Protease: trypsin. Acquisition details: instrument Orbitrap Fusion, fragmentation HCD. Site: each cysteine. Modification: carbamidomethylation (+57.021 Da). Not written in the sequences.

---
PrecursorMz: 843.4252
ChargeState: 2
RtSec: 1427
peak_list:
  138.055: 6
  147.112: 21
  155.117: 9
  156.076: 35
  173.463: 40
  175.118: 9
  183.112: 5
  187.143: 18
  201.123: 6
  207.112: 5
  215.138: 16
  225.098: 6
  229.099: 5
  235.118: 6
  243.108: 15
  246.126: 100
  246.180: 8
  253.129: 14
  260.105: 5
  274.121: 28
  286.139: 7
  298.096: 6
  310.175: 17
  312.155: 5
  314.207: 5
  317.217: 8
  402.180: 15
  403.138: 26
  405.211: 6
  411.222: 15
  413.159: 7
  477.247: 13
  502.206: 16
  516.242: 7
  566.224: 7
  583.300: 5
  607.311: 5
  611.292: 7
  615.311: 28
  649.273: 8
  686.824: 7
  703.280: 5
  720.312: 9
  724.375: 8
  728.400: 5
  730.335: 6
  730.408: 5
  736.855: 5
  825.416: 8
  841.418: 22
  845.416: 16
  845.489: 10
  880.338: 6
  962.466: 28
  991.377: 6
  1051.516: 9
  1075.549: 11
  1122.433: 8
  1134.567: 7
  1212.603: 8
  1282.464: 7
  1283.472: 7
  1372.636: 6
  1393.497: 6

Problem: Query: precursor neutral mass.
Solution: 1684.836 Da; that is (m/z − 1.00728) times 2.

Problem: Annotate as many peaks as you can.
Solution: 147.112 (y1 +K), 246.180 (y2 +V), 317.217 (y3 +A), 477.247 (y4 +C), 962.466 (y10), 1075.549 (y11 +L), 1212.603 (y12 +H), 1372.636 (y13 +C), 686.824 (y13^2+), 215.138 (b2 +TI), 314.207 (b3 +V), 611.292 (b5 +CH), 724.375 (b6 +L), 187.143 (a2), 583.300 (a5), 243.108 (int NGA)

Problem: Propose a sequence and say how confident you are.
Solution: TIVCHLGNGASVCAVK
P(correct): 0.99

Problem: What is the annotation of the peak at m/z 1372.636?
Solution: The peak at m/z 1372.636 is y13: the last 13 residues (CHLGNGASVCAVK), charge 1+.